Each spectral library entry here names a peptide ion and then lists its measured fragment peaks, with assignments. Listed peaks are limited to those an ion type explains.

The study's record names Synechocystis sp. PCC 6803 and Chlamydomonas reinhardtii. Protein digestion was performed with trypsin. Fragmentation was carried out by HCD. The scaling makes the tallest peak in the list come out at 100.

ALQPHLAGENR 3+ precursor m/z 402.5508
157.1334 100 a2+
175.1190 24 y1+
185.1283 24 b2+
235.1186 26 int(PH)
251.1506 17 int(HL)
272.1355 18 y2-NH3+
289.1623 20 y2+
398.7063 28 y7++
447.2327 20 y8++
502.2552 25 y9-H2O++
546.2625 54 y5+
659.3462 70 y6+
796.4064 49 y7+
Certainty: 0.99